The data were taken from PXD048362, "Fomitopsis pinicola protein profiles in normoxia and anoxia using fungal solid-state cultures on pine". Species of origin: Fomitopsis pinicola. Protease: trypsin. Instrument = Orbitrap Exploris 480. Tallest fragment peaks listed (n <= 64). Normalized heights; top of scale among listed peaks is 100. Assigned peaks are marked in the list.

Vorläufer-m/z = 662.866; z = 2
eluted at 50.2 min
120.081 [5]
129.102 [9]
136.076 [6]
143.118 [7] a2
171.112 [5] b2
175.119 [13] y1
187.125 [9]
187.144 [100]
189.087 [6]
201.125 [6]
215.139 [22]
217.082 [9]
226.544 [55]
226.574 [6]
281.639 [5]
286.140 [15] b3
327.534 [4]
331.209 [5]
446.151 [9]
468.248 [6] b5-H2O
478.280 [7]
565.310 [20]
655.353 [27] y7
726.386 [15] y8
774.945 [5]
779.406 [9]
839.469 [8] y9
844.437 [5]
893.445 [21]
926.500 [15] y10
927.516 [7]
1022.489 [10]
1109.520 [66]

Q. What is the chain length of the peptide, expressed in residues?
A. Number of residues: 14.

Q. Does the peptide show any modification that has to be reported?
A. None.

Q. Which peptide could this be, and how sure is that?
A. AVDISIAPAAPGSR
Conf.: 99%
Runners-up: n/a